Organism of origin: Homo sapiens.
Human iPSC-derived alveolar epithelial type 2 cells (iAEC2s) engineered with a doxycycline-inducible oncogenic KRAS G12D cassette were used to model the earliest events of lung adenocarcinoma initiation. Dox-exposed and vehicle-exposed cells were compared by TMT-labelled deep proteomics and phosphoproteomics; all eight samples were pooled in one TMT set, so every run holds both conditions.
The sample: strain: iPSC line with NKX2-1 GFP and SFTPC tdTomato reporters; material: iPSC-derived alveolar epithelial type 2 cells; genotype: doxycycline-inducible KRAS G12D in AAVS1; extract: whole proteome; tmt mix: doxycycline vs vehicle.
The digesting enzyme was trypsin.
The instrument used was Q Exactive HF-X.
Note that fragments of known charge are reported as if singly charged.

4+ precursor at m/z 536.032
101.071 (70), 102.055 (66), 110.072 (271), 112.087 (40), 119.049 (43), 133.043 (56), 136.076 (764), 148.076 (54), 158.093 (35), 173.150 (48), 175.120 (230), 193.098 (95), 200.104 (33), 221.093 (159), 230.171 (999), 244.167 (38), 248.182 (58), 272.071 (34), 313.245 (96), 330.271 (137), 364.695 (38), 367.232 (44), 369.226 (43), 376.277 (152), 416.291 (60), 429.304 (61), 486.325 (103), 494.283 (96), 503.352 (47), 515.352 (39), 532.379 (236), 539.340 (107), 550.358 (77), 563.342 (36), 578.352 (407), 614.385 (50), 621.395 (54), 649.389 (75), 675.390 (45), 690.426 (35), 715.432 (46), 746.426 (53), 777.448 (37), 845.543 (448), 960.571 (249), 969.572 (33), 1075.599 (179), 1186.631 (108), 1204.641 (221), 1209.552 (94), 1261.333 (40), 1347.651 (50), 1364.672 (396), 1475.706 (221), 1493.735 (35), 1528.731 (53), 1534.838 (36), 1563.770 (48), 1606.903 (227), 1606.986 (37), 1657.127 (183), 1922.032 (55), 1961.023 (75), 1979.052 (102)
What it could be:
  YGK[TMT6plex]AQC[Carbamidomethyl]EDDLAEK[TMT6plex]R	99%
Modified residues: a TMT 6/10/11-plex tag on K3, carbamidomethylation on C6 and a TMT 6/10/11-plex tag on K13 | Calculated monoisotopic mass: 2140.0988 Da | Share of listed intensity explained: 70% | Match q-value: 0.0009 | Protein: Aspartyl/asparaginyl beta-hydroxylase (ASPH, Q12797) | Residues: 379-392 | Taxon: Homo sapiens | Measured neutral mass: 2140.099 Da | Stretches of unproven order: Y1-G2, L10-E12
Peak annotations: 101.071 [imm Q] | 102.055 [imm E] | 112.087 [imm R-NH3] | 133.043 [imm C(cam)] | 136.076 [imm Y] | 158.093 [y1-NH3] | 175.120 [y1] | 193.098 [a2] | 200.104 [internal-AQ] | 221.093 [b2] | 230.171 [whole tag] | 429.304 [internal-K[TMT6plex]A] | 486.325 [internal-GK[TMT6plex]A] | 515.352 [y2-NH3] | 532.379 [y2] | 550.358 [a3] | 578.352 [b3] | 614.385 [internal-GK[TMT6plex]AQ] | 621.395 [a4] | 649.389 [b4] | 715.432 [y4-NH3] | 777.448 [b5] | 845.543 [y5] | 960.571 [y6] | 1075.599 [y7] | 1186.631 [y8-H2O] | 1204.641 [y8] | 1347.651 [y9-NH3] | 1364.672 [y9] | 1475.706 [y10-NH3] | 1563.770 [y11] | 1961.023 [y13-NH3]